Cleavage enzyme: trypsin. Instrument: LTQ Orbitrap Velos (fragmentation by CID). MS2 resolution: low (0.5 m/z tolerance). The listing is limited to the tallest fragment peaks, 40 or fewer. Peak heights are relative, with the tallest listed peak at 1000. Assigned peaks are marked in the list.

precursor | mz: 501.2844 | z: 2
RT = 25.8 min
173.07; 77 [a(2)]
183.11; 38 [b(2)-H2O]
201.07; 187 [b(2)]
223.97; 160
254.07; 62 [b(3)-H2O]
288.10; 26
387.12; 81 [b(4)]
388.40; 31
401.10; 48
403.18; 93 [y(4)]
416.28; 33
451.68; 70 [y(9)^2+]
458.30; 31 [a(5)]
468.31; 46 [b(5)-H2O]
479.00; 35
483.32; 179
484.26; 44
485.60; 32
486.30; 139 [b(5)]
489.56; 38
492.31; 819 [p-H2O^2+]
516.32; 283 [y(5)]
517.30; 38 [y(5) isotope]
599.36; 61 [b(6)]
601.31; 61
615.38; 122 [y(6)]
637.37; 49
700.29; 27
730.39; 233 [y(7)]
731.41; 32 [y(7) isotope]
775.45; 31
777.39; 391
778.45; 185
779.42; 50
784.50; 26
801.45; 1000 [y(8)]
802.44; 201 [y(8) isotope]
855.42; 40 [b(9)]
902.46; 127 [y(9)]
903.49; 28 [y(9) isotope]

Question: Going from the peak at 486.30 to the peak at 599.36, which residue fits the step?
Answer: The observed gap, 113.06, agrees with the residue mass of leucine or isoleucine (L/I), 113.08.

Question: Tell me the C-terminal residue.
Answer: Residue: lysine (K).

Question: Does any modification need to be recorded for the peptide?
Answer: None to report.

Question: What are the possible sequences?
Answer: VTADVINAAK
Conf.: 99%

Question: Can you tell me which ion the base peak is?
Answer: m/z 801.45 is labelled y(8), which refers to the last 8 residues (ADVINAAK), charge 1+.

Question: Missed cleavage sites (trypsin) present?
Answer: No.